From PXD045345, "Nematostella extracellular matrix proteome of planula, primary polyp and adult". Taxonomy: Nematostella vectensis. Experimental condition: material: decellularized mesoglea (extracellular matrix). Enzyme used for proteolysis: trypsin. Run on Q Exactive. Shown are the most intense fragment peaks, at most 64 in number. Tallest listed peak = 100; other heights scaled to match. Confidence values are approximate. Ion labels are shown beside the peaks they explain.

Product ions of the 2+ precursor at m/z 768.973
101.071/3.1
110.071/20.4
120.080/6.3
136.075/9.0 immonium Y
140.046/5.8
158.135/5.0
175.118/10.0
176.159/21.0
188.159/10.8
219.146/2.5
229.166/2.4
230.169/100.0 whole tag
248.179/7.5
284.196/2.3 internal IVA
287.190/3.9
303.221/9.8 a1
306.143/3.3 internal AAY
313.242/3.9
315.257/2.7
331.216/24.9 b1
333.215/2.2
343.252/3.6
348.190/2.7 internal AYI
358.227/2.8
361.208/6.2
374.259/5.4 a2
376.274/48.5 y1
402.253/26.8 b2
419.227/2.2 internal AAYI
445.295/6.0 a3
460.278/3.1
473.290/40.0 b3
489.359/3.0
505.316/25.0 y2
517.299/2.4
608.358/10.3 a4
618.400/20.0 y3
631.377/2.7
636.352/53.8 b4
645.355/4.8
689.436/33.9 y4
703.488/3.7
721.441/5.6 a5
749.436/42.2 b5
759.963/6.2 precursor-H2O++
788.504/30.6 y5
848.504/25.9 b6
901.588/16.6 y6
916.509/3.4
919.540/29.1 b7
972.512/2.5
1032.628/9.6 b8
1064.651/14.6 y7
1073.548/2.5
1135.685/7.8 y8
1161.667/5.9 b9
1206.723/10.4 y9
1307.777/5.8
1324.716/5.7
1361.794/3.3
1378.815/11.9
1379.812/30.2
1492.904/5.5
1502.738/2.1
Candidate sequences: {"[+229.1629]-TAAYIVAIEK[+229.1629]": "99%"}
PTMs: a TMT 6/10/11-plex tag on the N-terminus and a TMT 6/10/11-plex tag on K10; Molecular formula: C66[13C]8H123N13[15N]2O19; Monoisotopic mass: 1535.9329 Da; Matched intensity: 75%; Bonds covered: 9 of 9; Protein match: Glutamate dehydrogenase (NEMVEDRAFT_v1g243194, A7S6F3); Position in protein: 518-527